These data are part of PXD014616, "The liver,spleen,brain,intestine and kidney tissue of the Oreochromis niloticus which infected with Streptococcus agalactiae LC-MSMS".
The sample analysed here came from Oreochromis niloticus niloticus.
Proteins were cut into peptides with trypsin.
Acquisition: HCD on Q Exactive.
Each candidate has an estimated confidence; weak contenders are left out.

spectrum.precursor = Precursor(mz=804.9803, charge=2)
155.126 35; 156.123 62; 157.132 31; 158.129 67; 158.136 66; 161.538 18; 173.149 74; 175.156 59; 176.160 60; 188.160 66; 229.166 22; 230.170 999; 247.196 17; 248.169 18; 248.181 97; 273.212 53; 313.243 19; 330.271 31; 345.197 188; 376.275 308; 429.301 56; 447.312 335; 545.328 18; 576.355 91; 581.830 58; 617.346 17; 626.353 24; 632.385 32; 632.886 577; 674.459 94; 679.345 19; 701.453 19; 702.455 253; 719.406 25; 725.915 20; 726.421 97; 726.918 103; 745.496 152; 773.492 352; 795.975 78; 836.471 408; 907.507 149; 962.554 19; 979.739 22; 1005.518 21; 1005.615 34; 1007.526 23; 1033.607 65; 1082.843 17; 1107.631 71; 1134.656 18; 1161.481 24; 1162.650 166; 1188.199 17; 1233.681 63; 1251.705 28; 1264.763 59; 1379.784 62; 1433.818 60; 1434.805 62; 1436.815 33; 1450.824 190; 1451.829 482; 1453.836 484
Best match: (tmt)-DK(tmt)APYEAK(tmt)
Estimated confidence: 99%
Theoretical neutral mass: 1607.9491 Da
Share of listed intensity explained: 62%
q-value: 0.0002
Protein match: High mobility group protein B2 (HMGB2, I3JI16)
Species: Oreochromis niloticus
Stretches of unproven order: P4-Y5
Peak identities:
* 230.170 = tag ion
* 345.197 = b1
* 376.275 = y1
* 429.301 = y2-H2O
* 447.312 = y2
* 576.355 = y3
* 581.830 = b6 2+
* 617.346 = b7 2+
* 632.886 = y7 2+
* 674.459 = a2
* 702.455 = b2
* 745.496 = a3
* 773.492 = b3
* 795.975 = precursor-H2O 2+
* 836.471 = y5
* 907.507 = y6
* 1005.615 = a5
* 1033.607 = b5
* 1134.656 = a6
* 1162.650 = b6
* 1233.681 = b7
* 1264.763 = y7